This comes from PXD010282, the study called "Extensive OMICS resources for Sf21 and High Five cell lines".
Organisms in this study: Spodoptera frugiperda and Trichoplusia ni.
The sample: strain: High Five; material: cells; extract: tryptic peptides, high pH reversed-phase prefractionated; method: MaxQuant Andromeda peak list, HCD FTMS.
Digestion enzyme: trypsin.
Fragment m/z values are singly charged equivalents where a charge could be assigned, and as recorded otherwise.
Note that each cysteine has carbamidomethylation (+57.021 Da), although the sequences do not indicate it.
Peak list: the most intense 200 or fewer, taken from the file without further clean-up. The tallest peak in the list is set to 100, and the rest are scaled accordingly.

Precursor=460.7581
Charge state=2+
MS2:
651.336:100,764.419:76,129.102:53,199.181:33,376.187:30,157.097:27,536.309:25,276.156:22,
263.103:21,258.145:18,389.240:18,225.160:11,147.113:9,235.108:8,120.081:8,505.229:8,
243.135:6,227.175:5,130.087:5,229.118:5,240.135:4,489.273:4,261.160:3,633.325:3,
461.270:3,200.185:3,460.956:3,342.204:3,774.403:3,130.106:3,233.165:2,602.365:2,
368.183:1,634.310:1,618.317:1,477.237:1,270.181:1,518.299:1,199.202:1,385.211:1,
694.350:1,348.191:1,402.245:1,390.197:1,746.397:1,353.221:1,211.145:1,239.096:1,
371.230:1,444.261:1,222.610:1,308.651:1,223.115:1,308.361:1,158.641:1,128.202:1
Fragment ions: y1 +K 147.113 | y2 +E 276.156 | y3 +L 389.240 | y4 +F 536.309 | y5 +D 651.336 | y6 +I 764.419 | b1 +[Carbamyl]-L 157.097 | b2 +I 270.181 | b3 +D 385.211 | b6 +FLE 774.403 | y1-NH3 130.087 | y2-H2O 258.145 | y3-H2O 371.230 | y4-H2O 518.299 | y5-H2O 633.325 | y5-NH3 634.310 | a1 129.102 | ID internal 229.118 | FL-CO internal 233.165 | DF-CO internal 235.108 | LE internal 243.135 | FL internal 261.160 | DF internal 263.103 | IDF internal 376.187 | IDFL internal 489.273 | DFLE internal 505.229 | imm F 120.081 | a1 M+1 130.106
Peptide candidates: {"[Carbamyl]-LIDFLEK": "more likely than not, 80%"}
Measured neutral mass: 919.502 Da